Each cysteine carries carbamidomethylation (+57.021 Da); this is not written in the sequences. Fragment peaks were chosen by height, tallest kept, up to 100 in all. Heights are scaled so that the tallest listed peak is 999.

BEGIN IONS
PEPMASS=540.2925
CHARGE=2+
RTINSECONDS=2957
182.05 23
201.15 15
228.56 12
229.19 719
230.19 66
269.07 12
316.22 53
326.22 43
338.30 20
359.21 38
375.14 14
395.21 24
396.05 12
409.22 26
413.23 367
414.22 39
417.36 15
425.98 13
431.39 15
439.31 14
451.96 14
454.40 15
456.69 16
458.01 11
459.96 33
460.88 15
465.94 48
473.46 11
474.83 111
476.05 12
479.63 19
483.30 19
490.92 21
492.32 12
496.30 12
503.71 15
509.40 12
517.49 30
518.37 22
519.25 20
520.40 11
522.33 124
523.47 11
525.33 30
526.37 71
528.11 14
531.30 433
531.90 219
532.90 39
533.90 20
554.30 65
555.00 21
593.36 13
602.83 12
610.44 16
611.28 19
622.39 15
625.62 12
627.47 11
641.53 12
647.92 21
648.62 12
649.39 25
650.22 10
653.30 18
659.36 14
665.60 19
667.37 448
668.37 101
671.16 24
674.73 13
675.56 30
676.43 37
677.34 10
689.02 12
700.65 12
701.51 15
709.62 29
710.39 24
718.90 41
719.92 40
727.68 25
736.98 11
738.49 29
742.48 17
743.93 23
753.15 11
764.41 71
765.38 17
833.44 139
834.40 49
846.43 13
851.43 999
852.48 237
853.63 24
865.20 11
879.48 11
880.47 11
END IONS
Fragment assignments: 229.19 = y2; 316.22 = y3; 413.23 = y4; 526.37 = y5; 490.92 = y9++; 554.30 = b5; 667.37 = b6; 764.41 = b7; 851.43 = b8; 474.83 = b9++; 395.21 = y4-H2O; 649.39 = b6-H2O; 833.44 = b8-H2O; 531.30 = precursor-H2O++; 414.22 = y4 iso1; 650.22 = b6-H2O iso1; 668.37 = b6 iso1; 765.38 = b7 iso1; 834.40 = b8-H2O iso1; 852.48 = b8 iso1
Peptide: VTHTDLPSPL
Match confidence: 0.99
Competing matches: none
Chemical formula: C48H78N12O16; Error: +4.2 ppm; Explained intensity: 69%; Bond coverage: 6 of 9; Observed mass: 1078.570 Da; Cleavage: one end was not made by the enzyme; Order not shown by the fragments: T2-D5

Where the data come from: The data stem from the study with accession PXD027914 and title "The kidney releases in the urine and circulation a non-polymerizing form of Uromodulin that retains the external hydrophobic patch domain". Origin (species): Homo sapiens. Sample details: method: Orbitrap Fusion Lumos, chymotrypsin digest, CID. Proteins were digested with chymotrypsin. The fragmentation method was CID. Expect fragment mass errors of up to 0.5 m/z.